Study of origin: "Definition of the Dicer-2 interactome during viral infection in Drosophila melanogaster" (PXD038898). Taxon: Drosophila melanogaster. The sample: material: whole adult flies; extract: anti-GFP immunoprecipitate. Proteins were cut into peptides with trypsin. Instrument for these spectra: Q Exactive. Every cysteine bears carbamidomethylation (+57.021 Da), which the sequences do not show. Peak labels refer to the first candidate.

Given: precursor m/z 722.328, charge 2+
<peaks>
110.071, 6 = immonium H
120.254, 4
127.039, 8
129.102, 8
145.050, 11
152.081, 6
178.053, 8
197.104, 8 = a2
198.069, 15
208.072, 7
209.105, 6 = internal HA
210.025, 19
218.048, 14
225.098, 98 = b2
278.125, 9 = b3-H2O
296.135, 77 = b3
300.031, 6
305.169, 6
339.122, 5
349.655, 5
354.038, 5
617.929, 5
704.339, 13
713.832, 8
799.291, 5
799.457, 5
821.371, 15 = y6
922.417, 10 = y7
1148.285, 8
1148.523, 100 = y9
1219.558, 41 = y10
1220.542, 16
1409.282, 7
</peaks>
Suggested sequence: SHAPETPEEYQR
Reliability: 0.90
Explained intensity: 65%
Bonds covered: 4 of 11
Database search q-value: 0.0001
Precursor neutral mass: 1442.641 Da
Residues the ladder does not order: S1-H2, P4-E5, P7-R12